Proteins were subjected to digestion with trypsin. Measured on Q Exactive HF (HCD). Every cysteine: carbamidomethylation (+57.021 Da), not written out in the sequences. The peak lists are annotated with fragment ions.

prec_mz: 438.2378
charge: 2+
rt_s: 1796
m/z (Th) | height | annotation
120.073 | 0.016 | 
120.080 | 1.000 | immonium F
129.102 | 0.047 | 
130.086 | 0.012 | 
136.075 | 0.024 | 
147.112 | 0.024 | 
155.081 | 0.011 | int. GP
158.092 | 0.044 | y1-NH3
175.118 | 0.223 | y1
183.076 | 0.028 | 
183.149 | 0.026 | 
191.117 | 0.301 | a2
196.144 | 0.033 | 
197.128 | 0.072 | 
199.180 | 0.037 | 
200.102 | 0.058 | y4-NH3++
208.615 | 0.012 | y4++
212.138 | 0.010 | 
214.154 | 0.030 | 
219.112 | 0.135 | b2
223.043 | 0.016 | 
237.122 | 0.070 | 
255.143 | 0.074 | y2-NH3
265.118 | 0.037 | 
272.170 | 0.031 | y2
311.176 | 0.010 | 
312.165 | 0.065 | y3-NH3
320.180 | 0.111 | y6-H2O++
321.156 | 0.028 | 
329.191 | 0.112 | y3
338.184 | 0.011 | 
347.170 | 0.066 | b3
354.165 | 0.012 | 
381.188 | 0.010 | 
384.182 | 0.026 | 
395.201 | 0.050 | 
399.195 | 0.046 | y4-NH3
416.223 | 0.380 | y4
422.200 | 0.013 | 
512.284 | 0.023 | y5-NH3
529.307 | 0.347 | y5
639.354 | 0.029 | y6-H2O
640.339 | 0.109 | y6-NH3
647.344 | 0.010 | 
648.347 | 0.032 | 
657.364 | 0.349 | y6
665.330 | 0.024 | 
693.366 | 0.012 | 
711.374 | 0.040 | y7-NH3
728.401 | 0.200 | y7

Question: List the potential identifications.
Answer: FAQLSGPR
Conf.: high

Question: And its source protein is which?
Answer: PAS domain containing repressor 1 (Pasd1, J9JI72), residues 506 to 513.

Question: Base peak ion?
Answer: That's immonium F at m/z 120.080, in other words the immonium ion of phenylalanine.